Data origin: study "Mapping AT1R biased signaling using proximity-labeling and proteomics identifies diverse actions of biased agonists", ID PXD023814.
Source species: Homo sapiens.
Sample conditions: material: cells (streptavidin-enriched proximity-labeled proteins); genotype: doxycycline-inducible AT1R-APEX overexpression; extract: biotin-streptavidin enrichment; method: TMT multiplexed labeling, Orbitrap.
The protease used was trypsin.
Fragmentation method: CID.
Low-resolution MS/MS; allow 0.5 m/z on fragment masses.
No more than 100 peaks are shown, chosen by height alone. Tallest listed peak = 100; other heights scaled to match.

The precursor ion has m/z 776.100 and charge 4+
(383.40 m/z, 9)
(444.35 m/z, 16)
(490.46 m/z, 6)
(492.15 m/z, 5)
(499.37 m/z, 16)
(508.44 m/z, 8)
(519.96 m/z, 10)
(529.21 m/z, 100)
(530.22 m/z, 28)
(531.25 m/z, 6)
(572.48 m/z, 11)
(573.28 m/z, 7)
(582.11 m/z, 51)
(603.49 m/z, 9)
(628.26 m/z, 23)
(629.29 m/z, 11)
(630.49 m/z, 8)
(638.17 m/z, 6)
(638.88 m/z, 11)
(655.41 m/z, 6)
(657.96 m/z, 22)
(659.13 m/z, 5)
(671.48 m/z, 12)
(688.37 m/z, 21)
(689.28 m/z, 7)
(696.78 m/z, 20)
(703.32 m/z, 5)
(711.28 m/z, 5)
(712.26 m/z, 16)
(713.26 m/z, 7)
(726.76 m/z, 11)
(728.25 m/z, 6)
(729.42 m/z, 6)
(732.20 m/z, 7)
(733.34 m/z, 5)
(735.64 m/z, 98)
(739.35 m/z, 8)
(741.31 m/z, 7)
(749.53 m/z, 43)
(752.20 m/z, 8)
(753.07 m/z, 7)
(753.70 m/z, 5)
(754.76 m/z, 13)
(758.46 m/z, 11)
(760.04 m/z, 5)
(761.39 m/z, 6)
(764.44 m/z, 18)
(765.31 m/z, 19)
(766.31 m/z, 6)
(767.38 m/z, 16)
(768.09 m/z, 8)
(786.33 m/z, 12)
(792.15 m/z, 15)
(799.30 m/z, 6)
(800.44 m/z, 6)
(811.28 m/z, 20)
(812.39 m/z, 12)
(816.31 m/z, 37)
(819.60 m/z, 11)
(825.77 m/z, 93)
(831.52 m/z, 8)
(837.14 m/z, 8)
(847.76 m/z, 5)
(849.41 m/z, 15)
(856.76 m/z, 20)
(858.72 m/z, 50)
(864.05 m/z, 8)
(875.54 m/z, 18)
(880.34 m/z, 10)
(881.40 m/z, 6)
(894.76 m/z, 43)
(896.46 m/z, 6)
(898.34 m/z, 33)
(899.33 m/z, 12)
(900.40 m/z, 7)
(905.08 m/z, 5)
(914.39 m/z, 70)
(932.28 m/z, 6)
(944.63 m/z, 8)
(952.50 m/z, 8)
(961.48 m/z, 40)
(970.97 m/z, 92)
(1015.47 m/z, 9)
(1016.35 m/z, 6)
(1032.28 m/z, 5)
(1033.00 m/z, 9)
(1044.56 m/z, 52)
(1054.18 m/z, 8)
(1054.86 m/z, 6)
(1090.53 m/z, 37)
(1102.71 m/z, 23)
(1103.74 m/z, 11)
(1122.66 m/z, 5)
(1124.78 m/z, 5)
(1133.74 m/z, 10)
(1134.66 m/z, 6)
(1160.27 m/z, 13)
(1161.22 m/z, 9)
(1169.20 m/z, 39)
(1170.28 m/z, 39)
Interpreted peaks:
- y4, 529.21
- y19 3+, 735.64
- b13 2+, 825.77
- y24 3+, 914.39
- b14 2+, 894.76
- b19 2+, 1169.20
- y22 3+, 816.31
- b6, 898.34
- y4 13C, 530.22
- y5, 628.26
- y19 2+, 1102.71
- y11 2+, 657.96
- b5, 811.28
- y6, 765.31
- b4, 712.26
- b5 13C, 812.39
- b6 13C, 899.33
- y12 2+, 726.76
- y5 13C, 629.29
- b6-H2O, 880.34
- b18 2+, 1133.74
- b4 13C, 713.26
- b6-H2O 13C, 881.40
- y6 13C, 766.31
- b2, 492.15
Match: (+229.16)-MMYGVSPWGDSPIDFEDSAHVPC(+57.02)PR, carrying a sodium ion in place of a proton (+21.982 Da) at an undetermined site 0.90
Source protein: Acetyl-CoA carboxylase 1 (ACACA, Q13085) | Taxon: Homo sapiens | Observed mass: 3100.371 Da